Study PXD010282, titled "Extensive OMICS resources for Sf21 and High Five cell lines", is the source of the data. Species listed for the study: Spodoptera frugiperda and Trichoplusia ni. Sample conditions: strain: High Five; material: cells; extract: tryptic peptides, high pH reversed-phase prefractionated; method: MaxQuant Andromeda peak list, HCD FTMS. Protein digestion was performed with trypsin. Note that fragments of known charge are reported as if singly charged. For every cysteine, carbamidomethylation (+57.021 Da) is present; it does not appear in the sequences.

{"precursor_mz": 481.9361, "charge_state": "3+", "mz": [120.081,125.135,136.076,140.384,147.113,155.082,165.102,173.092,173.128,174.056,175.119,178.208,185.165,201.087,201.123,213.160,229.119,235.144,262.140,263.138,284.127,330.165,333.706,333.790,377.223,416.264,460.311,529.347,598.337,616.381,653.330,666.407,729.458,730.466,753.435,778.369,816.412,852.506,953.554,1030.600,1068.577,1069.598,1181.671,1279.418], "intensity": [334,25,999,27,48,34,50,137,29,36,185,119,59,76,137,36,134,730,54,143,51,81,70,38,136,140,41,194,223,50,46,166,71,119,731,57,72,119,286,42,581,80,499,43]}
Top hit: YVLDTVSHLLQR (99%)
Modified residues: none; Monoisotopic mass: 1442.7882 Da; Error: -1.2 ppm; Explained intensity: 74%; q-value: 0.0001; Protein match: ER membrane protein complex subunit 8/9 homolog (LOC113498052, A0A7E5VZJ6); Residues: 160-171; Organism: Trichoplusia ni; Neutral mass: 1442.786 Da; Stretches of unproven order: Y1-V2, L10-Q11
What each peak is: 175.119 y1 +R | 416.264 y3 +LQ | 529.347 y4 +L | 666.407 y5 +H | 333.706 y5^2+ | 753.435 y6 +S | 377.223 y6^2+ | 852.506 y7 +V | 953.554 y8 +T | 1068.577 y9 +D | 1181.671 y10 +L | 263.138 b2 +YV | 235.144 a2 | 173.128 internal-TV-28 | 185.165 internal-VL-28 | 201.123 internal-TV | 213.160 internal-VL | 229.119 internal-LD | 330.165 internal-LDT | 136.076 imm(Y)